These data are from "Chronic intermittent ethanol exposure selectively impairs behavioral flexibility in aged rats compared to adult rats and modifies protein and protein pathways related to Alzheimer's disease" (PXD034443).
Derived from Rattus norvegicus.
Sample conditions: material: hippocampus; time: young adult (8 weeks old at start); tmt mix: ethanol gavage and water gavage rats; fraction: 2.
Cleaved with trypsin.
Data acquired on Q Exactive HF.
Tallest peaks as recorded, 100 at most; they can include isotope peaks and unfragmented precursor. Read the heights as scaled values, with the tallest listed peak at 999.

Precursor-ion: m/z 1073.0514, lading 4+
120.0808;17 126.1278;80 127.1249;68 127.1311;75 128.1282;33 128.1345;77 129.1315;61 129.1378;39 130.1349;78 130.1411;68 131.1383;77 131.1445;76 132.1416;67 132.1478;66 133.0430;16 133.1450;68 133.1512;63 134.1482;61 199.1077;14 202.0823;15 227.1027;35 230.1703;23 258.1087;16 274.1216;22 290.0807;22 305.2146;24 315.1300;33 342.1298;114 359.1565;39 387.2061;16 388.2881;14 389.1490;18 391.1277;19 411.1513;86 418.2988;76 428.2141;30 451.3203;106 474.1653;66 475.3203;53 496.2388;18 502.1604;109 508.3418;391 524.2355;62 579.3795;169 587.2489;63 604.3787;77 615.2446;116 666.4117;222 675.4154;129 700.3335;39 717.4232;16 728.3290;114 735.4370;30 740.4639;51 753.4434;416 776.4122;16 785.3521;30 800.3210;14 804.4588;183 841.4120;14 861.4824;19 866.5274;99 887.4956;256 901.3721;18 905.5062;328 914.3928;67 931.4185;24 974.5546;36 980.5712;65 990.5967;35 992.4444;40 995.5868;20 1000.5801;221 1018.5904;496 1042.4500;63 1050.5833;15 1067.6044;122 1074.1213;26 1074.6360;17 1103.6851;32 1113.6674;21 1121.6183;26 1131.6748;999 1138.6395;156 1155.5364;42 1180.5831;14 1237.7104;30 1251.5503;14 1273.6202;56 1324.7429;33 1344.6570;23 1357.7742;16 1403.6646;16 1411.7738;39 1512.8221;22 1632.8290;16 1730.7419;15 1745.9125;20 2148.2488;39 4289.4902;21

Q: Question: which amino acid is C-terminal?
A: Lysine, i.e. K.

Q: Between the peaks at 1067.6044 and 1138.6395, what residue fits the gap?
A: They sit 71.0351 apart, and that matches alanine (A) (residue mass 71.0371).

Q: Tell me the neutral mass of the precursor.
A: 4288.176 Da, which is the difference m/z − 1.00728 multiplied by 4.

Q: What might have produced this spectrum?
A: [TMTpro]-LWAETLLPEDC[Carbamidomethyl]LLGEQIC[Carbamidomethyl]ETTTSSVASNLSSAGK[TMTpro] (prob. 0.99)

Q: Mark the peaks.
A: 1131.6748: b7, 1018.5904: b6, 753.4434: y5, 508.3418: y2, 905.5062: b5, 887.4956: b5-H2O, 666.4117: y4, 1000.5801: b6-H2O, 804.4588: b4, 579.3795: y3, 1138.6395: y9, 675.4154: b3, 1067.6044: y8, 615.2446: internal-PEDC[Carbamidomethyl]L, 728.3290: internal-PEDC[Carbamidomethyl]LL, 342.1298: internal-PED, 502.1604: internal-PEDC[Carbamidomethyl], 451.3203: y1, 866.5274: y6, 126.1278: tag reporter, 130.1349: tag reporter, 128.1345: tag reporter, 604.3787: b2, 131.1383: tag reporter, 131.1445: tag reporter, 418.2988: b1, 127.1311: tag reporter, 130.1411: tag reporter, 127.1249: tag reporter, 133.1450: tag reporter, 132.1416: tag reporter, 132.1478: tag reporter, 980.5712: y7, 133.1512: tag reporter, 129.1315: tag reporter, 134.1482: tag reporter, 1411.7738: y12, 129.1378: tag reporter, 990.5967: a6, 227.1027: internal-PE, 128.1282: tag reporter, 315.1300: internal-GEQ, 1324.7429: y11, 1103.6851: a7, 735.4370: y5-H2O, 1237.7104: y10, 428.2141: internal-LGEQ, 1121.6183: y9-NH3, 305.2146: tag ion, 1512.8221: y13, 290.0807: internal-C[Carbamidomethyl]E, 274.1216: internal-C[Carbamidomethyl]L, 1113.6674: b7-H2O, 1745.9125: b12, 391.1277: internal-C[Carbamidomethyl]ET, 389.1490: internal-DC[Carbamidomethyl]L, 1357.7742: b9, 1632.8290: b11, 387.2061: internal-C[Carbamidomethyl]LL, 133.0430: imm. C(cam), 258.1087: internal-EQ, 202.0823: internal-SN, 1050.5833: y8-NH3, 199.1077: internal-PE-CO